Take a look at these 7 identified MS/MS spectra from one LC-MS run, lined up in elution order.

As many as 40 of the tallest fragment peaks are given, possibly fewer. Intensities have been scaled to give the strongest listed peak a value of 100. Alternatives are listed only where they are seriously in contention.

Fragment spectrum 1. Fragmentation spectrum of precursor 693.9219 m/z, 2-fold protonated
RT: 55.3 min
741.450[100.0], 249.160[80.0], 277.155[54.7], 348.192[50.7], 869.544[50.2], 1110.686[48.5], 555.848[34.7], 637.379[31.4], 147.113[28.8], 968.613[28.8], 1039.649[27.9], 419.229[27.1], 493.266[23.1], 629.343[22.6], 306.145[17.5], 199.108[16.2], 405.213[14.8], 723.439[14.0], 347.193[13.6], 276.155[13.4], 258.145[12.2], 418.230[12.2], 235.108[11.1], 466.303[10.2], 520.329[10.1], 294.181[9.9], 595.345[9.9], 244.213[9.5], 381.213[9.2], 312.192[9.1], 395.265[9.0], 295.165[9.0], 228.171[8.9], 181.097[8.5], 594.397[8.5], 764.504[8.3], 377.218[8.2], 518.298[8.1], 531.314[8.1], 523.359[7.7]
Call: IYAAVKPLLAAEK
Probability correct: 99%
Matched intensity: 83%; Bond coverage: 11 of 12; Protein: pyruvate dehydrogenase (NADP(+)) (EHI_051060, C4LTX6); Location: 918-930; Order not fixed by the main ion series: P7-L8
Annotation:
741.450[100.0] <y7>, 249.160[80.0] <a2>, 277.155[54.7] <b2>, 348.192[50.7] <b3>, 869.544[50.2] <y8>, 1110.686[48.5] <y11>, 555.848[34.7] <y11(2+)>, 637.379[31.4] <y12(2+)>, 147.113[28.8] <y1>, 968.613[28.8] <y9>, 1039.649[27.9] <y10>, 419.229[27.1] <b4>, 493.266[23.1] <unassigned>, 629.343[22.6] <unassigned>, 306.145[17.5] <internal YAA>, 199.108[16.2] <unassigned>, 405.213[14.8] <internal YAAV>, 723.439[14.0] <y7-H2O>, 347.193[13.6] <y3>, 276.155[13.4] <y2>, 258.145[12.2] <y2-H2O>, 418.230[12.2] <y4>, 235.108[11.1] <internal YA>, 466.303[10.2] <internal PLLAA>, 520.329[10.1] <y10(2+)>, 294.181[9.9] <unassigned>, 595.345[9.9] <internal PLLAAE>, 244.213[9.5] <unassigned>, 381.213[9.2] <unassigned>, 312.192[9.1] <unassigned>, 395.265[9.0] <internal PLLA>, 295.165[9.0] <unassigned>, 228.171[8.9] <internal VK>, 181.097[8.5] <unassigned>, 594.397[8.5] <unassigned>, 764.504[8.3] <unassigned>, 377.218[8.2] <unassigned>, 518.298[8.1] <b5>, 531.314[8.1] <y5>, 523.359[7.7] <unassigned>

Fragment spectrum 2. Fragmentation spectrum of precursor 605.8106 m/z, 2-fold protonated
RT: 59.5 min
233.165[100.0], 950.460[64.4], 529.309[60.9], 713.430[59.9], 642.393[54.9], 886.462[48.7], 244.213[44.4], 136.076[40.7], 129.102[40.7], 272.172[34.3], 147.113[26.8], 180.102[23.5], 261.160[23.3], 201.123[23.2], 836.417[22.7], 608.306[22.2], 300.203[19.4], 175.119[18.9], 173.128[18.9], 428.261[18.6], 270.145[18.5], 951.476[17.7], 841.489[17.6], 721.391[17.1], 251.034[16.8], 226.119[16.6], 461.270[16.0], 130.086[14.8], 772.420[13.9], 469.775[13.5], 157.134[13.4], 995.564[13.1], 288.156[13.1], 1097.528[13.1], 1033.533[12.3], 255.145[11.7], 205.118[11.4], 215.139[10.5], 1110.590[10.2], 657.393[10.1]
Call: LFNDIM[Oxidation]NSLK
Probability correct: 99%
Matched intensity: 43%; Bond coverage: 7 of 9; Protein: Putative transcription enhancer protein (EHI_140650, C4M3N7); Location: 1157-1166; Order not fixed by the main ion series: N7-L9
Annotation:
233.165[100.0] <a2>, 950.460[64.4] <y8>, 529.309[60.9] <unassigned>, 713.430[59.9] <unassigned>, 642.393[54.9] <unassigned>, 886.462[48.7] <y8-CH4SO>, 244.213[44.4] <unassigned>, 136.076[40.7] <unassigned>, 129.102[40.7] <y1-H2O>, 272.172[34.3] <unassigned>, 147.113[26.8] <y1>, 180.102[23.5] <unassigned>, 261.160[23.3] <b2>, 201.123[23.2] <unassigned>, 836.417[22.7] <y7>, 608.306[22.2] <y5>, 300.203[19.4] <unassigned>, 175.119[18.9] <unassigned>, 173.128[18.9] <unassigned>, 428.261[18.6] <unassigned>, 270.145[18.5] <unassigned>, 951.476[17.7] <unassigned>, 841.489[17.6] <unassigned>, 721.391[17.1] <y6>, 251.034[16.8] <unassigned>, 226.119[16.6] <unassigned>, 461.270[16.0] <y4>, 130.086[14.8] <y1-NH3>, 772.420[13.9] <y7-CH4SO>, 469.775[13.5] <unassigned>, 157.134[13.4] <unassigned>, 995.564[13.1] <unassigned>, 288.156[13.1] <unassigned>, 1097.528[13.1] <y9>, 1033.533[12.3] <y9-CH4SO>, 255.145[11.7] <unassigned>, 205.118[11.4] <unassigned>, 215.139[10.5] <unassigned>, 1110.590[10.2] <unassigned>, 657.393[10.1] <y6-CH4SO>

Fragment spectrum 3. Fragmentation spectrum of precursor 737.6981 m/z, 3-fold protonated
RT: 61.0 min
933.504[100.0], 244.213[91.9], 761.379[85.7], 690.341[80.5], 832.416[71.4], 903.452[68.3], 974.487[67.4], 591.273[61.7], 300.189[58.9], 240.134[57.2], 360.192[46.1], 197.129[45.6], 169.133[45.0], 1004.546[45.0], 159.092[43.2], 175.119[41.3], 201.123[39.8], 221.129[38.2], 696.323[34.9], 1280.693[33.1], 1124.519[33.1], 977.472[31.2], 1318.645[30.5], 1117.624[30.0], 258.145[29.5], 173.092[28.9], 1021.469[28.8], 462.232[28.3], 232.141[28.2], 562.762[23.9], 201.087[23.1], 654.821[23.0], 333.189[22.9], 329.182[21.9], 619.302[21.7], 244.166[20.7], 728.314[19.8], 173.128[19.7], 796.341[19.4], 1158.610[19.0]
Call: ASVAALDQHC[Carbamidomethyl]ALAAAAVEETGR
Probability correct: 99%
Matched intensity: 51%; Bond coverage: 15 of 21; Order not fixed by the main ion series: A1-V3, A5-H9
Annotation:
933.504[100.0] <unassigned>, 244.213[91.9] <unassigned>, 761.379[85.7] <y7>, 690.341[80.5] <y6>, 832.416[71.4] <y8>, 903.452[68.3] <y9>, 974.487[67.4] <y10>, 591.273[61.7] <y5>, 300.189[58.9] <unassigned>, 240.134[57.2] <b3-H2O>, 360.192[46.1] <unassigned>, 197.129[45.6] <unassigned>, 169.133[45.0] <unassigned>, 1004.546[45.0] <unassigned>, 159.092[43.2] <unassigned>, 175.119[41.3] <y1>, 201.123[39.8] <unassigned>, 221.129[38.2] <unassigned>, 696.323[34.9] <unassigned>, 1280.693[33.1] <unassigned>, 1124.519[33.1] <b11>, 977.472[31.2] <y19(2+)>, 1318.645[30.5] <y13>, 1117.624[30.0] <unassigned>, 258.145[29.5] <b3>, 173.092[28.9] <unassigned>, 1021.469[28.8] <unassigned>, 462.232[28.3] <y4>, 232.141[28.2] <y2>, 562.762[23.9] <b11(2+)>, 201.087[23.1] <unassigned>, 654.821[23.0] <b13(2+)>, 333.189[22.9] <y3>, 329.182[21.9] <b4>, 619.302[21.7] <b12(2+)>, 244.166[20.7] <unassigned>, 728.314[19.8] <unassigned>, 173.128[19.7] <unassigned>, 796.341[19.4] <unassigned>, 1158.610[19.0] <y12>

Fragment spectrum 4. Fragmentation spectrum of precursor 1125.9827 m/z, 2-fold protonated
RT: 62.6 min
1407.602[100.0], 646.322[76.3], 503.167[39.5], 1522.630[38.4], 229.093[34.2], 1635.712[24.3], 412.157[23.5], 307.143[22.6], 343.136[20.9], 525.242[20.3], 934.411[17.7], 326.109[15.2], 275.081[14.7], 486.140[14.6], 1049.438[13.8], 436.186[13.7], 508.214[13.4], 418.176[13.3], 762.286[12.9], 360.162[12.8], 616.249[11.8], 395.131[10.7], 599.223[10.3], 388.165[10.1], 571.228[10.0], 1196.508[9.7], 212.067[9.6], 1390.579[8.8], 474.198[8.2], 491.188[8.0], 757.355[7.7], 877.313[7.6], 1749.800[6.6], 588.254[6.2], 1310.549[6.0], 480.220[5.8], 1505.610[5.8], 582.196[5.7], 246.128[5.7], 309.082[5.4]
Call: NNNC[Carbamidomethyl]IIDPNFDC[Carbamidomethyl]QPIEC[Carbamidomethyl]K
Probability correct: 99%
Matched intensity: 81%; Bond coverage: 13 of 17; Order not fixed by the main ion series: C12-Q13, P14-I15, C17-K18
Annotation:
1407.602[100.0] <y11>, 646.322[76.3] <y5>, 503.167[39.5] <b4>, 1522.630[38.4] <y12>, 229.093[34.2] <b2>, 1635.712[24.3] <y13>, 412.157[23.5] <unassigned>, 307.143[22.6] <y2>, 343.136[20.9] <b3>, 525.242[20.3] <unassigned>, 934.411[17.7] <y7>, 326.109[15.2] <b3-NH3>, 275.081[14.7] <internal NC[Carbamidomethyl]>, 486.140[14.6] <b4-NH3>, 1049.438[13.8] <y8>, 436.186[13.7] <y3>, 508.214[13.4] <unassigned>, 418.176[13.3] <y3-H2O>, 762.286[12.9] <internal PNFDC[Carbamidomethyl]Q>, 360.162[12.8] <unassigned>, 616.249[11.8] <b5>, 395.131[10.7] <unassigned>, 599.223[10.3] <b5-NH3>, 388.165[10.1] <internal NC[Carbamidomethyl]I>, 571.228[10.0] <unassigned>, 1196.508[9.7] <y9>, 212.067[9.6] <b2-NH3>, 1390.579[8.8] <y11-NH3>, 474.198[8.2] <internal DPNF>, 491.188[8.0] <unassigned>, 757.355[7.7] <y6-NH3>, 877.313[7.6] <unassigned>, 1749.800[6.6] <unassigned>, 588.254[6.2] <a5>, 1310.549[6.0] <y10>, 480.220[5.8] <unassigned>, 1505.610[5.8] <y12-NH3>, 582.196[5.7] <unassigned>, 246.128[5.7] <unassigned>, 309.082[5.4] <unassigned>

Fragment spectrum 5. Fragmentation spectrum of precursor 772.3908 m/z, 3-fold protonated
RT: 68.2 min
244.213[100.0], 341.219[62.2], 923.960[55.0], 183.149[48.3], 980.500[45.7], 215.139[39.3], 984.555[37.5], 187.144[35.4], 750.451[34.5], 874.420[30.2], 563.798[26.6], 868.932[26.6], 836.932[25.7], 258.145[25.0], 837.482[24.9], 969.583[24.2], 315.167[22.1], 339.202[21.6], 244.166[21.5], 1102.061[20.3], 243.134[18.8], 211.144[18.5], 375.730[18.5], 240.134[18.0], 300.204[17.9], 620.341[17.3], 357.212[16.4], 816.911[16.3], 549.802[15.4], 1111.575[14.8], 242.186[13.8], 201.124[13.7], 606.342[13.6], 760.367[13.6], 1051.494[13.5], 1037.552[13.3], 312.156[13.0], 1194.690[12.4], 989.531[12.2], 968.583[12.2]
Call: LSELDQNSM[Oxidation]SPIFSPIQAPPK
Probability correct: 90%
Matched intensity: 25%; Bond coverage: 7 of 20; Protein: V-type proton ATPase subunit a (EHI_074020, C4M2Z1); Location: 316-336; Order not fixed by the main ion series: L1-S2, E3-S10, P11-I12, P15-A18, P20-K21
Annotation:
244.213[100.0] <unassigned>, 341.219[62.2] <y3>, 923.960[55.0] <unassigned>, 183.149[48.3] <unassigned>, 980.500[45.7] <unassigned>, 215.139[39.3] <unassigned>, 984.555[37.5] <y9>, 187.144[35.4] <unassigned>, 750.451[34.5] <y7>, 874.420[30.2] <unassigned>, 563.798[26.6] <unassigned>, 868.932[26.6] <unassigned>, 836.932[25.7] <unassigned>, 258.145[25.0] <unassigned>, 837.482[24.9] <y8>, 969.583[24.2] <unassigned>, 315.167[22.1] <unassigned>, 339.202[21.6] <internal PIQ>, 244.166[21.5] <y2>, 1102.061[20.3] <unassigned>, 243.134[18.8] <unassigned>, 211.144[18.5] <unassigned>, 375.730[18.5] <y7(2+)>, 240.134[18.0] <unassigned>, 300.204[17.9] <unassigned>, 620.341[17.3] <unassigned>, 357.212[16.4] <unassigned>, 816.911[16.3] <unassigned>, 549.802[15.4] <unassigned>, 1111.575[14.8] <unassigned>, 242.186[13.8] <unassigned>, 201.124[13.7] <b2>, 606.342[13.6] <unassigned>, 760.367[13.6] <unassigned>, 1051.494[13.5] <unassigned>, 1037.552[13.3] <unassigned>, 312.156[13.0] <b3-H2O>, 1194.690[12.4] <y11>, 989.531[12.2] <unassigned>, 968.583[12.2] <unassigned>

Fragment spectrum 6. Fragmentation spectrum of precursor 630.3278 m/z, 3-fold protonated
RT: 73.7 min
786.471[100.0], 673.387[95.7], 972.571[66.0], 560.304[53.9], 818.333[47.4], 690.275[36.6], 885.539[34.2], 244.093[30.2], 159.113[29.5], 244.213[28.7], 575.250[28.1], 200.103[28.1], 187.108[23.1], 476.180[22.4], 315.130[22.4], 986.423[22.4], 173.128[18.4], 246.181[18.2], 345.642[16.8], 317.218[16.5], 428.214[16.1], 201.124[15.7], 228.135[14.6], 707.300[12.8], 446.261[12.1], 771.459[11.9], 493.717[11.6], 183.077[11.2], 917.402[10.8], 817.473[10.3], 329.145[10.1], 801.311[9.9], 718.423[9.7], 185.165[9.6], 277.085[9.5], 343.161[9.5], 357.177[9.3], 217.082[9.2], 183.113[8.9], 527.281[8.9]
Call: AQEM[Oxidation]VDQVSVLLNEAVK
Probability correct: 99%
Matched intensity: 82%; Bond coverage: 14 of 16; Protein: Calcium-regulated actin-bundling protein C-terminal domain-containing protein (EHI_010570, C4LYU4); Location: 131-147; Order not fixed by the main ion series: A1-Q2, V16-K17
Annotation:
786.471[100.0] <y7>, 673.387[95.7] <y6>, 972.571[66.0] <y9>, 560.304[53.9] <y5>, 818.333[47.4] <b7>, 690.275[36.6] <b6>, 885.539[34.2] <y8>, 244.093[30.2] <internal DQ>, 159.113[29.5] <y3(2+)>, 244.213[28.7] <unassigned>, 575.250[28.1] <b5>, 200.103[28.1] <b2>, 187.108[23.1] <internal VS>, 476.180[22.4] <b4>, 315.130[22.4] <internal NEA>, 986.423[22.4] <b9-H2O>, 173.128[18.4] <unassigned>, 246.181[18.2] <y2>, 345.642[16.8] <unassigned>, 317.218[16.5] <y3>, 428.214[16.1] <internal LNEA>, 201.124[15.7] <unassigned>, 228.135[14.6] <internal QV>, 707.300[12.8] <unassigned>, 446.261[12.1] <y4>, 771.459[11.9] <unassigned>, 493.717[11.6] <unassigned>, 183.077[11.2] <b2-NH3>, 917.402[10.8] <b8>, 817.473[10.3] <unassigned>, 329.145[10.1] <b3>, 801.311[9.9] <b7-NH3>, 718.423[9.7] <unassigned>, 185.165[9.6] <unassigned>, 277.085[9.5] <internal EM[Oxidation]>, 343.161[9.5] <internal VDQ>, 357.177[9.3] <internal LNE>, 217.082[9.2] <unassigned>, 183.113[8.9] <unassigned>, 527.281[8.9] <unassigned>

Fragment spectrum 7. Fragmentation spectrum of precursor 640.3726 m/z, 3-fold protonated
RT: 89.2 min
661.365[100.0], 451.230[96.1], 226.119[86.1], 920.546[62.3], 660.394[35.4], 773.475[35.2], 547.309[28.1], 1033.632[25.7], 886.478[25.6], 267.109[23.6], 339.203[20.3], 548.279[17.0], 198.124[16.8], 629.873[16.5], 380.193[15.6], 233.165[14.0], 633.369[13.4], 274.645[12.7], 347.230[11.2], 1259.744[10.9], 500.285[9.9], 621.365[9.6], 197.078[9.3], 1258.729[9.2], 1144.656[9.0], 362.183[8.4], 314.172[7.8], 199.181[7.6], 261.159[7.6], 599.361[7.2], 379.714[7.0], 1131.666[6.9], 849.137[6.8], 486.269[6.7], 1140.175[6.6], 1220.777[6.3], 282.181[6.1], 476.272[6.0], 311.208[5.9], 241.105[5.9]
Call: HELAPIPQIFLIAESLK
Probability correct: 99%
Matched intensity: 88%; Bond coverage: 13 of 16; Order not fixed by the main ion series: H1-E2, S15-K17
Annotation:
661.365[100.0] <b6>, 451.230[96.1] <b4>, 226.119[86.1] <b4(2+)>, 920.546[62.3] <y8>, 660.394[35.4] <y6>, 773.475[35.2] <y7>, 547.309[28.1] <y5>, 1033.632[25.7] <y9>, 886.478[25.6] <b8>, 267.109[23.6] <b2>, 339.203[20.3] <internal IPQ>, 548.279[17.0] <b5>, 198.124[16.8] <unassigned>, 629.873[16.5] <y11(2+)>, 380.193[15.6] <b3>, 233.165[14.0] <internal IF-CO>, 633.369[13.4] <a6>, 274.645[12.7] <b5(2+)>, 347.230[11.2] <y3>, 1259.744[10.9] <unassigned>, 500.285[9.9] <b9(2+)>, 621.365[9.6] <unassigned>, 197.078[9.3] <unassigned>, 1258.729[9.2] <y11>, 1144.656[9.0] <y10-NH3>, 362.183[8.4] <b3-H2O>, 314.172[7.8] <internal ELA>, 199.181[7.6] <unassigned>, 261.159[7.6] <internal IF>, 599.361[7.2] <unassigned>, 379.714[7.0] <b7(2+)>, 1131.666[6.9] <unassigned>, 849.137[6.8] <unassigned>, 486.269[6.7] <internal PQIF>, 1140.175[6.6] <unassigned>, 1220.777[6.3] <unassigned>, 282.181[6.1] <internal LAP>, 476.272[6.0] <y4>, 311.208[5.9] <unassigned>, 241.105[5.9] <unassigned>

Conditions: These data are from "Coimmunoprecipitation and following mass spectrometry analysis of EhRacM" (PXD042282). This one is from Entamoeba histolytica HM-1:IMSS. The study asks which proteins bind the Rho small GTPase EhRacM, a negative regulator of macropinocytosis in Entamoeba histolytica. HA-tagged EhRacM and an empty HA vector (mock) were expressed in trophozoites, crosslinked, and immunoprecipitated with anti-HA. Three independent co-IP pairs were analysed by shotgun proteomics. The sample: strain: HM-1:IMSS; material: trophozoites; genotype: HA-EhRacM overexpression; treatment: DSP crosslinking; medium: BIS medium; extract: anti-HA co-immunoprecipitation eluate. Digestion was done with trypsin. The mass spectrometer was Orbitrap Fusion Lumos.